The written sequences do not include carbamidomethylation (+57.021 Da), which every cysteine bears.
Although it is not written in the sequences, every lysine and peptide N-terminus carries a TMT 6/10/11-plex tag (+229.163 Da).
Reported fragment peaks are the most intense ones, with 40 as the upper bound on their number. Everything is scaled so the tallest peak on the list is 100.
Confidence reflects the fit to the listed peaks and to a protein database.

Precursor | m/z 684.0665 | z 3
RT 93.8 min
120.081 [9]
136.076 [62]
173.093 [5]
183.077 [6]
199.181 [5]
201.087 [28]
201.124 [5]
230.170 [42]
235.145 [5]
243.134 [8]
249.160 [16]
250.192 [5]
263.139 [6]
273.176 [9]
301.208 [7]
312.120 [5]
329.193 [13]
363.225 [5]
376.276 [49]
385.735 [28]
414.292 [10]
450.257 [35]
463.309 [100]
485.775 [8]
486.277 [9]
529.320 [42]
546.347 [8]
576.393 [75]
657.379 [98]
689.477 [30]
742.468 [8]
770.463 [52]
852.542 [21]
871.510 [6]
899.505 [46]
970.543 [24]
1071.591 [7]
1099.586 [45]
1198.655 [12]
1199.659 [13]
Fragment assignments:
* 376.276 = y1 +K
* 463.309 = y2 +S
* 576.393 = y3 +L
* 689.477 = y4 +I
* 852.542 = y5 +Y
* 301.208 = b1 +A
* 414.292 = b2 +L
* 529.320 = b3 +D
* 657.379 = b4 +Q
* 770.463 = b5 +L
* 899.505 = b6 +E
* 970.543 = b7 +A
* 1099.586 = b8 +Q[Deamidated]
* 1198.655 = b9 +V
* 742.468 = a5
* 871.510 = a6
* 1071.591 = a8
* 173.093 = internal EA-CO
* 183.077 = internal EA-H2O
* 201.087 = internal EA
* 201.124 = internal LS
* 235.145 = internal VY-CO
* 243.134 = internal LE
* 263.139 = internal VY
* 136.076 = Y immonium
* 230.170 = whole tag
* 1199.659 = b9 13C
Putative IDs:
1. ALDQLEAQ[Deamidated]VYILSK 0.99
Formula: C88[13C]8H158N18[15N]2O28 | Calculated mass: 2049.1764 Da | Error: +0.6 ppm | Matched intensity: 84% | Measured neutral mass: 2049.178 Da

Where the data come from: Derived from Drosophila melanogaster. Sample details: extract: iPOND streptavidin pull-down of EdU-labelled nascent chromatin; multiplexed conditions: EdU pulse and thymidine chase replicates. Cleavage enzyme: trypsin. These are HCD spectra.